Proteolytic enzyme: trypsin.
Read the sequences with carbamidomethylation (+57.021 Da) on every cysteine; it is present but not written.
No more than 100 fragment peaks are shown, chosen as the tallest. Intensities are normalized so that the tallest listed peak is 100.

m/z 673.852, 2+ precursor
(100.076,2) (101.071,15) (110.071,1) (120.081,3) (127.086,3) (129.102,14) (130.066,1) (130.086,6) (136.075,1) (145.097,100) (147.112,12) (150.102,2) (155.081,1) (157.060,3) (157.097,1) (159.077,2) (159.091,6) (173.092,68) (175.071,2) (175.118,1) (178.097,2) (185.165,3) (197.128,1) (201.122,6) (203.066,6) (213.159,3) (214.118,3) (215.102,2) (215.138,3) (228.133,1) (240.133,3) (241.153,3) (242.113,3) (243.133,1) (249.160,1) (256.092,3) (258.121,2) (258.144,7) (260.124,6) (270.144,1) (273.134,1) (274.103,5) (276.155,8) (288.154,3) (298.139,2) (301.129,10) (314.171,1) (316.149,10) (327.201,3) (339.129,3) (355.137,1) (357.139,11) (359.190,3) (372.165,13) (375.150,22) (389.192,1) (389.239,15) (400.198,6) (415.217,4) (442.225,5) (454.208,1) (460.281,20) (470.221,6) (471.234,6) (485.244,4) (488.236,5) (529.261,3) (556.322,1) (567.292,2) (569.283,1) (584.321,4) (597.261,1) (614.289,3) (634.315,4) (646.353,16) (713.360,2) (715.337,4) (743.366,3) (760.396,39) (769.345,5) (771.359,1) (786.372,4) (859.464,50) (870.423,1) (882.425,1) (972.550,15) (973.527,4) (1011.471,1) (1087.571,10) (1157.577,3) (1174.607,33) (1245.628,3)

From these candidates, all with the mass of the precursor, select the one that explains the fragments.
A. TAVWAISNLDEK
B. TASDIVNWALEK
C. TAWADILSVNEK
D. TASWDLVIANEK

Answer: B
Per candidate, the matched b and y ions number 5 for A, 13 for B, 5 for C and 7 for D.

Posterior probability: 99%
Matched peaks: y1 (147.11), y2 (276.16), y3 (389.24), y5 (646.35), y6 (760.40), y7 (859.46), y8 (972.55), y9 (1087.57), y10 (1174.61), b2 (173.09), b3 (260.12), b4 (375.15), b5 (488.24), y1-H2O (129.10), y1-NH3 (130.09), y2-H2O (258.14), y6-NH3 (743.37), y10-NH3 (1157.58), b2-H2O (155.08), b3-H2O (242.11), b4-H2O (357.14), b5-H2O (470.22), a2 (145.10), int(AS) (159.08), int(SD-CO) (175.07), int(IV-CO) (185.17), int(SD) (203.07), int(IV) (213.16), int(VN) (214.12), int(LE-CO) (215.14), int(LE) (243.13), int(ASD-H2O) (256.09), int(WA) (258.12), int(NW-CO) (273.13), int(ASD) (274.10), int(SDI-H2O) (298.14), int(NW) (301.13), int(ALE) (314.17), int(SDI) (316.15), int(IVN) (327.20), int(NWA) (372.17), int(VNW) (400.20), int(SDIV) (415.22), int(DIVN) (442.23), int(VNWA) (471.23), W immonium (159.09)